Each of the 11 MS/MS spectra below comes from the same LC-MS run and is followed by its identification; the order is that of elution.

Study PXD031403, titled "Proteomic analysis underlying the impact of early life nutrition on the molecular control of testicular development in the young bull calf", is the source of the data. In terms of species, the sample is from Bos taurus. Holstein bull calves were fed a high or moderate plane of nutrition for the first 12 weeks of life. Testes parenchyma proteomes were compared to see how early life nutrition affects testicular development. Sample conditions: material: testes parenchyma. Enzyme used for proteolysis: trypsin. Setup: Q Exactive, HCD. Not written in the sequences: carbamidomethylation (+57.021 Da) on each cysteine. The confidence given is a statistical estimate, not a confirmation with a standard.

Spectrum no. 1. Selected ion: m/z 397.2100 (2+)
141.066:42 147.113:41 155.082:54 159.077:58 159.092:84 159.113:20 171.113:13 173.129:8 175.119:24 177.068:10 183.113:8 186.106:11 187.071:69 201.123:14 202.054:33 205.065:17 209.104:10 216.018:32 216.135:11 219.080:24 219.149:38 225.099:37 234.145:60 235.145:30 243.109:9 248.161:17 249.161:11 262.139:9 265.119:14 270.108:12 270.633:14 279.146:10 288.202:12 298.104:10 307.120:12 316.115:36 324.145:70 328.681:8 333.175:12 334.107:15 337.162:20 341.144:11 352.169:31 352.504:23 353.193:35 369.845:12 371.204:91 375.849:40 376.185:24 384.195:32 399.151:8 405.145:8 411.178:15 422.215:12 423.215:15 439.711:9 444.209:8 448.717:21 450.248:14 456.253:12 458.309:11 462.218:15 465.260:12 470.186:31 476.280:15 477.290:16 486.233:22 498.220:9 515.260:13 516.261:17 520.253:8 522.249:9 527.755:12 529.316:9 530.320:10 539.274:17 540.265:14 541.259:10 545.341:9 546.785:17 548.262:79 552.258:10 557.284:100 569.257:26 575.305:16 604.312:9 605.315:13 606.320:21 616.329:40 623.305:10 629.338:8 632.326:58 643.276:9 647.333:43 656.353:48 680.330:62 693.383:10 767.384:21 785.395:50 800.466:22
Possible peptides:
1. LGM(ox)DLTK [90%]
Precursor mass error: +0.4 ppm; Cleavages seen: 4 of 6; Observed mass: 792.405 Da; Residues the ladder does not order: M3-L5
Assigned peaks: 147.113 [y1], 248.161 [y2], 623.305 [y5], 680.330 [y6], 171.113 [b2], 616.329 [y6-CH4SO]

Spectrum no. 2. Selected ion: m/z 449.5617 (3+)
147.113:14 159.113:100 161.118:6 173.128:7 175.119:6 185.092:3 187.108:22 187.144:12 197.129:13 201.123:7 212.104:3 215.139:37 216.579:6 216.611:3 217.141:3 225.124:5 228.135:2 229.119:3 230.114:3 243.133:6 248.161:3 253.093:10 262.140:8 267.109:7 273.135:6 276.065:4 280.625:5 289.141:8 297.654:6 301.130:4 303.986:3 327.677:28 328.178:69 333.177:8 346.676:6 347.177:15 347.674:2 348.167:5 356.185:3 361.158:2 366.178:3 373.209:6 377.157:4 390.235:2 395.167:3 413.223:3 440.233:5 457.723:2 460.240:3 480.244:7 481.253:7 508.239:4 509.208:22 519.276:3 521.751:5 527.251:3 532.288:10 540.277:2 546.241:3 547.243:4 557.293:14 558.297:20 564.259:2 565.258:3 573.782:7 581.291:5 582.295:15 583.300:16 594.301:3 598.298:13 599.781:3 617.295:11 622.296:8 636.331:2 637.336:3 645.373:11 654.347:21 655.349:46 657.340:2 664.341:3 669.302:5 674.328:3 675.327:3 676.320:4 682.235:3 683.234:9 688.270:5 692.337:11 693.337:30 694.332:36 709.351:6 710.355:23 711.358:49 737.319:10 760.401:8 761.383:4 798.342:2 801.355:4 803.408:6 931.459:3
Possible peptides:
1. LSSQQFHEAATK [90%]
Precursor mass error: +0.5 ppm; Cleavages seen: 8 of 11; Observed mass: 1345.663 Da; Residues the ladder does not order: S3-Q4, F6-H7
Assigned peaks: 147.113 [y1], 248.161 [y2], 390.235 [y4], 519.276 [y5], 803.408 [y7], 931.459 [y8], 573.782 [y10(2+)], 617.295 [y11(2+)], 201.123 [b2], 373.209 [y4-NH3], 187.108 [y4-NH3(2+)], 457.723 [y8-NH3(2+)], 521.751 [y9-NH3(2+)], 527.251 [b5-NH3], 173.128 [a2]

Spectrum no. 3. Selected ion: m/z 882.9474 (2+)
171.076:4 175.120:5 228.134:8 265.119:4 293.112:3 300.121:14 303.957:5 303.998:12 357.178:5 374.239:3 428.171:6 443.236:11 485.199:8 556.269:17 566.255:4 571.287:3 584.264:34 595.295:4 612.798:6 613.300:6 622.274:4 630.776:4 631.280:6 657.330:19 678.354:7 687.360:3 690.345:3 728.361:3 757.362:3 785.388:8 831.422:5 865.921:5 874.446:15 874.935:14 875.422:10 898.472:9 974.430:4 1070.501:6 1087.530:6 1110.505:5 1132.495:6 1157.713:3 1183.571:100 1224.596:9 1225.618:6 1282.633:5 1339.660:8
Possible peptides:
1. NLEALHQQSGPSEQVK [90%]
Precursor mass error: +0.0 ppm; Cleavages seen: 7 of 15; Observed mass: 1763.880 Da; Residues the ladder does not order: N1-L2, A4-L5, S9-G10, P11-E13, Q14-K16
Assigned peaks: 374.239 [y3], 687.360 [y6], 831.422 [y8], 1087.530 [y10], 1224.596 [y11], 612.798 [y11(2+)], 228.134 [b2], 357.178 [b3], 678.354 [b6], 1070.501 [y10-NH3], 874.446 [precursor-NH3(2+)], 613.300 [y11(2+) 13C]

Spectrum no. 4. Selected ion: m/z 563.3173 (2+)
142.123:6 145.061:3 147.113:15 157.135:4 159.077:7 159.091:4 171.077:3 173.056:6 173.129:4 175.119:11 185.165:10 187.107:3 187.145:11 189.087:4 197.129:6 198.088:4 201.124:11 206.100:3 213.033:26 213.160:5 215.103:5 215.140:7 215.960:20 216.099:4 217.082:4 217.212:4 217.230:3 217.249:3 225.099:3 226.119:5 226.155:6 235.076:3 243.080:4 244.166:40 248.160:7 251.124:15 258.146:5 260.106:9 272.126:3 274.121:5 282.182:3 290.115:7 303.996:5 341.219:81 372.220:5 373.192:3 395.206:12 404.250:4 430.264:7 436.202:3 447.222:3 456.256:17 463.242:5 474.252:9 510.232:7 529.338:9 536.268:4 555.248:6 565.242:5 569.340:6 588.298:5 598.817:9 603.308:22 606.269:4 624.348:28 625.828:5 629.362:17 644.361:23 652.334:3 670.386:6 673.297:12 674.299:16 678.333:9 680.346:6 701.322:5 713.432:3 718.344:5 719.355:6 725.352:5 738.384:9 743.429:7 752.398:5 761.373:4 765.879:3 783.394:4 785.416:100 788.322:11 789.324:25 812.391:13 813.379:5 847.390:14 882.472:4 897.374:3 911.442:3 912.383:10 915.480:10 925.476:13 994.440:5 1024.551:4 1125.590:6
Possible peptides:
1. DTLLRADPPK [95%]
Precursor mass error: +1.0 ppm; Cleavages seen: 5 of 9; Observed mass: 1124.620 Da; Residues the ladder does not order: D1-T2, L3-A6
Assigned peaks: 147.113 [y1], 244.166 [y2], 341.219 [y3], 217.082 [b2], 670.386 [b6], 785.416 [b7], 882.472 [b8], 226.155 [y2-H2O], 189.087 [a2], 456.256 [internal LRAD]
Probable co-eluting peptide: DGYDYDGYR/2 at m/z 562.22, with 173.056 [b2], 175.119 [y1], 395.206 [y3], 510.232 [y4], 673.297 [y5], 788.322 [y6]

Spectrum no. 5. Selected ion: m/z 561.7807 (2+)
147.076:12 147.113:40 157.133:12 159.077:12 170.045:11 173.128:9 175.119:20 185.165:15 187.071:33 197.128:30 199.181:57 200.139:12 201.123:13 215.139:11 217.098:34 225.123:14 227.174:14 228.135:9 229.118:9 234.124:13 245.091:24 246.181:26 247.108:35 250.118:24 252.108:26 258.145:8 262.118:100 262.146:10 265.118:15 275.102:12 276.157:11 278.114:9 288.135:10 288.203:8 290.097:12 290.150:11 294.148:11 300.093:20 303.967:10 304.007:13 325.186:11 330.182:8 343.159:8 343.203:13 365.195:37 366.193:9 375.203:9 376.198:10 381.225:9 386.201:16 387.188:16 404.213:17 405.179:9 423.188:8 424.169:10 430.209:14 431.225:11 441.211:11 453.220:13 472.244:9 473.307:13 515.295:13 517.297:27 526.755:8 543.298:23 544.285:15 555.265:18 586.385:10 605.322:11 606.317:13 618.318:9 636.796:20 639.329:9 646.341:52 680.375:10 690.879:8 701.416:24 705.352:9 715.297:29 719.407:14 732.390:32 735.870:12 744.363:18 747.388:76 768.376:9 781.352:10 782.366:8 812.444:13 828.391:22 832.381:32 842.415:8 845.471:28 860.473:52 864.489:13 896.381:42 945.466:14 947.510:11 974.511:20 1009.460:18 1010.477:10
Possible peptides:
1. ILDNLMEM(ox)K [90%]
Precursor mass error: +0.7 ppm; Cleavages seen: 6 of 8; Observed mass: 1121.547 Da; Residues the ladder does not order: N4-M6
Assigned peaks: 147.113 [y1], 294.148 [y2], 423.188 [y3], 781.352 [y6], 896.381 [y7], 1009.460 [y8], 227.174 [b2], 405.179 [y3-H2O], 832.381 [y7-CH4SO], 945.466 [y8-CH4SO], 199.181 [a2]
Probable co-eluting peptide: FNLTEIQEK/2 at m/z 561.30, with 262.118 [b2], 375.203 [b3], 404.213 [y3], 517.297 [y4], 646.341 [y5], 747.388 [y6], 860.473 [y7], 974.511 [y8]

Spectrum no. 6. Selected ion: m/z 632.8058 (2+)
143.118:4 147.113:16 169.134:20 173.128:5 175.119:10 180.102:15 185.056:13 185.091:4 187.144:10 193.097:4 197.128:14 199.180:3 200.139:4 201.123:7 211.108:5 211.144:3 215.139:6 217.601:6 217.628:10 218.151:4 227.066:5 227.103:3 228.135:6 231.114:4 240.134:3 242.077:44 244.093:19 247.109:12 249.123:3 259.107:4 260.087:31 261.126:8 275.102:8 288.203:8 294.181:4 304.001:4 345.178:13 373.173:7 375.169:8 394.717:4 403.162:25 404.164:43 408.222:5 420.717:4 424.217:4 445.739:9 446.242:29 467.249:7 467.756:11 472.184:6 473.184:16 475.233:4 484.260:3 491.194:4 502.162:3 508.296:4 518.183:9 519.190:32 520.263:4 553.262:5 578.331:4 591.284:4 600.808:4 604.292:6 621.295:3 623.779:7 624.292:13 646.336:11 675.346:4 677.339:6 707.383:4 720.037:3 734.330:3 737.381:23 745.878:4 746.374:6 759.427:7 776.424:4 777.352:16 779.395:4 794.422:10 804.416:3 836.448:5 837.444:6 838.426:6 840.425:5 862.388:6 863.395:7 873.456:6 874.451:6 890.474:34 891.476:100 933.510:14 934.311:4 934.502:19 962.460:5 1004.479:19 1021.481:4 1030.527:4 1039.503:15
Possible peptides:
1. LM(ox)NLMQDVER [90%]
Precursor mass error: +1.5 ppm; Cleavages seen: 5 of 9; Observed mass: 1263.597 Da; Residues the ladder does not order: L1-M2, M5-D7, V8-E9
Assigned peaks: 175.119 [y1], 777.352 [y6], 1004.479 [y8], 261.126 [b2], 375.169 [b3], 862.388 [b7], 197.128 [b2-CH4SO], 600.808 [precursor-CH4SO(2+)], 624.292 [precursor-NH3(2+)]
Probable co-eluting peptide: DSGLPSQGLNFK/2 at m/z 631.82, with 147.113 [y1], 260.087 [b3], 294.181 [y2], 373.173 [b4], 408.222 [y3], 578.331 [y5], 890.474 [y8]

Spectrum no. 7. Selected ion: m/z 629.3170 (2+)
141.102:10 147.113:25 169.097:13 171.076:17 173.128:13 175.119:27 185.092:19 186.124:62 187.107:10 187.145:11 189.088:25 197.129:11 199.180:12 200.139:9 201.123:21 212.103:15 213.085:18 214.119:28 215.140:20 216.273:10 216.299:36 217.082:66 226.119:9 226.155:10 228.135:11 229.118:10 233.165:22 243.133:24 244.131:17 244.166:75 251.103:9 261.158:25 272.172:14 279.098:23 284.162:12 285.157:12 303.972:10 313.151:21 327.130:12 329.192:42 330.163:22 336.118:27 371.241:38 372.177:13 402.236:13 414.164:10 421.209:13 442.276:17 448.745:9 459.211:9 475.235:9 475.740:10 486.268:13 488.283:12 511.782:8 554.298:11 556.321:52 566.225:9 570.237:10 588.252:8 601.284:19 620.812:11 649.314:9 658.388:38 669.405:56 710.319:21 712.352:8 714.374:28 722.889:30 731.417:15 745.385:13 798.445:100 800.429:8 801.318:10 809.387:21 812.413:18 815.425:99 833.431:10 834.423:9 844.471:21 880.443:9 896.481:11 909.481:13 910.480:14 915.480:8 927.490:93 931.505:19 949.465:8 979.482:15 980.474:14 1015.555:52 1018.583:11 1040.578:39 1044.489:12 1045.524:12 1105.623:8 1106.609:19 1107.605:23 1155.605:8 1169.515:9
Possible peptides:
1. DPNSWGLNLNK [90%]
Precursor mass error: +3.6 ppm; Cleavages seen: 7 of 10; Observed mass: 1256.619 Da; Residues the ladder does not order: D1-P2, G6-L7, N8-L9
Assigned peaks: 147.113 [y1], 261.158 [y2], 488.283 [y4], 658.388 [y6], 844.471 [y7], 931.505 [y8], 1045.524 [y9], 213.085 [b2], 327.130 [b3], 414.164 [b4], 244.131 [y2-NH3], 979.482 [b9-H2O], 185.092 [a2], 620.812 [precursor-NH3(2+)]
Probable co-eluting peptide: TDLEELNLGPR/2 at m/z 628.83, with 175.119 [y1], 217.082 [b2], 272.172 [y2], 329.192 [y3], 442.276 [y4], 459.211 [b4], 556.321 [y5], 588.252 [b5], 669.405 [y6], 798.445 [y7], 927.490 [y8], 1040.578 [y9], 1155.605 [y10]

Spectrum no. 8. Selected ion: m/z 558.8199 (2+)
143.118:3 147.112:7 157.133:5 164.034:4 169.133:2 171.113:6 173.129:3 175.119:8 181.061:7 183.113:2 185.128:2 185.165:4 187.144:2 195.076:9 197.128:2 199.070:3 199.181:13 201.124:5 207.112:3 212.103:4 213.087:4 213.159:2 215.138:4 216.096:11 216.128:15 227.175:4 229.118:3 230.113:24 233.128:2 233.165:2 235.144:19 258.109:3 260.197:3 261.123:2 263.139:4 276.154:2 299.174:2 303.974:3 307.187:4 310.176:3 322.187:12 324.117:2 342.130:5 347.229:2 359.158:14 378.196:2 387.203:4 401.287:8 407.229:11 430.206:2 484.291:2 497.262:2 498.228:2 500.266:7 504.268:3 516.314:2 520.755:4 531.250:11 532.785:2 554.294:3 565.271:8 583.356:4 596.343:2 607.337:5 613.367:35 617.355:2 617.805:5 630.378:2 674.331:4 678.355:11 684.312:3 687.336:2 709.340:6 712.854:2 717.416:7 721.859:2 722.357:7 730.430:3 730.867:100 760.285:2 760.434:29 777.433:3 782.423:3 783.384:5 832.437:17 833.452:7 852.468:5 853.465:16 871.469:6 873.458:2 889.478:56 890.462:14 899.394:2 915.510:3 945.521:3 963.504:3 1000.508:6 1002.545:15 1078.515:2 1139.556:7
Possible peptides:
1. IICLLVEEK [90%]
Precursor mass error: -0.7 ppm; Cleavages seen: 6 of 8; Observed mass: 1115.625 Da; Residues the ladder does not order: V6-E7
Assigned peaks: 147.112 [y1], 276.154 [y2], 504.268 [y4], 617.355 [y5], 730.430 [y6], 890.462 [y7], 227.175 [b2], 387.203 [b3], 613.367 [b5], 199.181 [a2]
Probable co-eluting peptide: TQEFPDILR/2 at m/z 559.80, with 175.119 [y1], 230.113 [b2], 359.158 [b3], 401.287 [y3], 516.314 [y4], 760.434 [y6], 889.478 [y7]

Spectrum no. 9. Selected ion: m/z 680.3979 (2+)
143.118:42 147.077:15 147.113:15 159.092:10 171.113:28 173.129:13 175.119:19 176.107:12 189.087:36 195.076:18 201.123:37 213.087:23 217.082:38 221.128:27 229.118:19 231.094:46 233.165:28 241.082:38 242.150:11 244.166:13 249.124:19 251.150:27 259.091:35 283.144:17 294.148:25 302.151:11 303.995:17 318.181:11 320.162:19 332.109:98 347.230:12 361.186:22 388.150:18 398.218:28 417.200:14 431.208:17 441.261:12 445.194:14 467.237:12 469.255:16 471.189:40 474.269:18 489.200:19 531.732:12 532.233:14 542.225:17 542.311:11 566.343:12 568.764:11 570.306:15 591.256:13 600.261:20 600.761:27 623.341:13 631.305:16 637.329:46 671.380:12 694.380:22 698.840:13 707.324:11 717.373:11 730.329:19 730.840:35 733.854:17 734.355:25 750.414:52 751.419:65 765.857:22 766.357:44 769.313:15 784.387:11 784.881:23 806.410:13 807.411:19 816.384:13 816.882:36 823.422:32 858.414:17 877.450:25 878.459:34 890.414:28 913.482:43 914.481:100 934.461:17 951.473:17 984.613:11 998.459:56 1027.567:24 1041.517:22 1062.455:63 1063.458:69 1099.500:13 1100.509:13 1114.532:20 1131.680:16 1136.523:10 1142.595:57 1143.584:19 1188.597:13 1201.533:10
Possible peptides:
1. EVFGDLLLTKPK [90%]
Precursor mass error: +0.2 ppm; Cleavages seen: 4 of 11; Observed mass: 1358.781 Da; Residues the ladder does not order: E1-V2, G4-K10
Assigned peaks: 147.113 [y1], 244.166 [y2], 984.613 [y9], 1131.680 [y10], 566.343 [y10(2+)], 229.118 [b2], 201.123 [a2]
Probable co-eluting peptide: SEDLYLYLGER/2 at m/z 679.34, with 175.119 [y1], 217.082 [b2], 332.109 [b3], 361.186 [y3], 445.194 [b4], 474.269 [y4], 637.329 [y5], 750.414 [y6], 913.482 [y7]

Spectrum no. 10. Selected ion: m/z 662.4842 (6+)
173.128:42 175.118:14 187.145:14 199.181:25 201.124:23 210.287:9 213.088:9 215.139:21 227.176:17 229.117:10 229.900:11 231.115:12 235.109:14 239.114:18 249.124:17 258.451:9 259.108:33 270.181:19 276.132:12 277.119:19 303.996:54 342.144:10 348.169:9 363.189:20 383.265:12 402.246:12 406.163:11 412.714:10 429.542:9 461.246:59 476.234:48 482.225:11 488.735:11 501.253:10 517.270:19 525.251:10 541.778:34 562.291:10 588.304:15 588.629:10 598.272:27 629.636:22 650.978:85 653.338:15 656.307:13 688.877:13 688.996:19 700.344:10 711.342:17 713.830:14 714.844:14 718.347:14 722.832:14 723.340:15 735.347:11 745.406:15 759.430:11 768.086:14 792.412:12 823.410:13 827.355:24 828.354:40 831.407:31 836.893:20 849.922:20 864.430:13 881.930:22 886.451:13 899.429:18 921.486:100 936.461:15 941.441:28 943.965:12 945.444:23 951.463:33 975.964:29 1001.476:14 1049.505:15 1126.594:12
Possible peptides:
1. THSDSKPYGPTSVSLDFSLPGM(ox)EHVYGIPEHADNLR [90%]
Precursor mass error: -0.6 ppm; Cleavages seen: 11 of 35; Observed mass: 3968.862 Da; Residues the ladder does not order: T1-H2, S3-K6, P7-S14, L15-D16, F17-L19, P20-I28, P29-E30, N34-L35
Assigned peaks: 175.118 [y1], 402.246 [y3], 517.270 [y4], 588.304 [y5], 363.189 [y6(2+)], 951.463 [y8], 476.234 [y8(2+)], 975.964 [y17(2+)], 650.978 [y17(3+)], 239.114 [b2], 656.307 [b6], 722.832 [b14(2+)], 482.225 [b14(3+)], 836.893 [b16(2+)], 943.965 [y17-CH4SO(2+)], 735.347 [b7-H2O], 713.830 [b14-H2O(2+)], 945.444 [b18-NH3(2+)], 1001.476 [b19-H2O(2+)], 723.340 [b14(2+) 13C]

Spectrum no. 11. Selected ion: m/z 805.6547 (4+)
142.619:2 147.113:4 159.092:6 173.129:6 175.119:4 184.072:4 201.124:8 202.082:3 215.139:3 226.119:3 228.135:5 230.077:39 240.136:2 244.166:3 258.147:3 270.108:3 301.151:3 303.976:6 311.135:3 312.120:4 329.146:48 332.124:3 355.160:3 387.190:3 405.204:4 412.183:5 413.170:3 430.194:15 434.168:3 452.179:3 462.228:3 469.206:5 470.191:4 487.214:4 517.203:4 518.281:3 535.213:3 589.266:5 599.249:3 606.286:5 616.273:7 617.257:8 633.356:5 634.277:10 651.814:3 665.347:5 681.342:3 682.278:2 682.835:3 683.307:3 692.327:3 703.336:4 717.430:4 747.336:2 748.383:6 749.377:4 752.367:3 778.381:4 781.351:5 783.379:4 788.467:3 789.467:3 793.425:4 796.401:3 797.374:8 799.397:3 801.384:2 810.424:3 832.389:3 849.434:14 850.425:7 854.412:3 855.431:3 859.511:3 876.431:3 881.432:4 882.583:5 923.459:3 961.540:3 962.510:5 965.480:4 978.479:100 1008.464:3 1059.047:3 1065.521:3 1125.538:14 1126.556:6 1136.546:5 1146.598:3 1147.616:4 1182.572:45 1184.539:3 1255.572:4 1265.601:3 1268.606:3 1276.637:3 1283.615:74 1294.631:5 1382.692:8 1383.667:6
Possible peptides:
1. AAPQESLLDASLGTTQENVGTSSLTDGQTLSK [90%]
Precursor mass error: +3.3 ppm; Cleavages seen: 8 of 31; Observed mass: 3218.590 Da; Residues the ladder does not order: A1-P3, Q4-L8, D9-V19, G20-S23, G27-S31
Assigned peaks: 147.113 [y1], 633.356 [y6], 748.383 [y7], 849.434 [y8], 962.510 [y9], 1294.631 [y13], 240.136 [b3], 810.424 [b8], 832.389 [y8-NH3], 1276.637 [y13-H2O], 978.479 [b10-H2O], 1065.521 [b11-H2O], 801.384 [precursor-NH3(4+)], 258.147 [internal SLG], 355.160 [internal PQE], 387.190 [internal LDAS]
Probable co-eluting peptide: NDVTGFPSEFLEEK/2 at m/z 806.38, with 230.077 [b2], 329.146 [b3], 430.194 [b4], 487.214 [b5], 518.281 [y4], 665.347 [y5], 1125.538 [y9], 1182.572 [y10], 1283.615 [y11]